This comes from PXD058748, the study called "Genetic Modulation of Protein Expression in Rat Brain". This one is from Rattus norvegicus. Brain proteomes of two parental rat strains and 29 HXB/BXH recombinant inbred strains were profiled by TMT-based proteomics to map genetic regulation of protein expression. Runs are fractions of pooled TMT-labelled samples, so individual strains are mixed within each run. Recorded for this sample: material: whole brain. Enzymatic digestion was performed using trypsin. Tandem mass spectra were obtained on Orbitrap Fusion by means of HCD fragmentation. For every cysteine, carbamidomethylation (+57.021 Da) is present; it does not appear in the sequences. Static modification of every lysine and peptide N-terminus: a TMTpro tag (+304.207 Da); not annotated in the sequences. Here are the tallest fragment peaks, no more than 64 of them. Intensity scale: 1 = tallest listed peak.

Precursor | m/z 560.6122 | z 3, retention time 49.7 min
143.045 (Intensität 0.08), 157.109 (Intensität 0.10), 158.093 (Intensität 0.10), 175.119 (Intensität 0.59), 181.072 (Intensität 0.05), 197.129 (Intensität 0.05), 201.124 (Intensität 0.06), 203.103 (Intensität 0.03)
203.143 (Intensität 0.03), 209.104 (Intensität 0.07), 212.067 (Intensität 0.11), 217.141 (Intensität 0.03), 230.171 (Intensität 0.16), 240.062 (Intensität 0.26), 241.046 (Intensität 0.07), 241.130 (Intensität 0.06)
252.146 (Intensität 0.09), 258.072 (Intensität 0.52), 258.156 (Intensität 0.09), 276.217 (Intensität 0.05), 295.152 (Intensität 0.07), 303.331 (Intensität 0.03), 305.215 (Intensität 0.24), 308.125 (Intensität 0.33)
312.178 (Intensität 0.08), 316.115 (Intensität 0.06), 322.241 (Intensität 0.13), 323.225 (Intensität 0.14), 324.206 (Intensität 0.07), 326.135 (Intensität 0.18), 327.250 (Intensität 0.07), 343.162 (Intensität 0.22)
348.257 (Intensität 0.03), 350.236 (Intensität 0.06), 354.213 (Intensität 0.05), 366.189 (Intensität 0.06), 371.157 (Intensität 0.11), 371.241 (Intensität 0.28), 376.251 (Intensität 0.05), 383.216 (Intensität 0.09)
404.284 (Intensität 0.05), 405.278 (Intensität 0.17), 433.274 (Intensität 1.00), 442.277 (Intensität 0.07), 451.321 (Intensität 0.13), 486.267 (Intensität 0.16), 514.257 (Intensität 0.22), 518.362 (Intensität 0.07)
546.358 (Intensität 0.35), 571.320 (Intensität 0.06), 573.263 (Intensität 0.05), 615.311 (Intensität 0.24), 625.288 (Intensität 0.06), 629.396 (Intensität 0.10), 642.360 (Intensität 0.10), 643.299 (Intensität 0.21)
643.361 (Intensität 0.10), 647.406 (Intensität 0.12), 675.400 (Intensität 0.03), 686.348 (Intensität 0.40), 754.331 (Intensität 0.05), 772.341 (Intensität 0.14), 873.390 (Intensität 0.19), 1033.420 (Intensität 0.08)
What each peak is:
175.119: y1 +R
312.178: y2 +H
383.216: y3 +A
514.257: y4 +M
643.299: y5 +E
772.341: y6 +E
873.390: y7 +T
1033.420: y8 +C
433.274: b1 +Q
546.358: b2 +L
647.406: b3 +T
157.109: y1-H2O
158.093: y1-NH3
295.152: y2-NH3
366.189: y3-NH3
625.288: y5-H2O
754.331: y6-H2O
629.396: b3-H2O
405.278: a1
518.362: a2
209.104: int(AH)
305.215: tag ion
Putative IDs:
1. QLTCTEEMAHR (near certain, 99%)
Modified residues: only the fixed ones; Formula: C62[13C]7H115N19[15N]2O23S2; Source protein: Na(+)/H(+) exchange regulatory cofactor NHE-RF2 (Nherf2, Q920G2); Observed mass: 1678.815 Da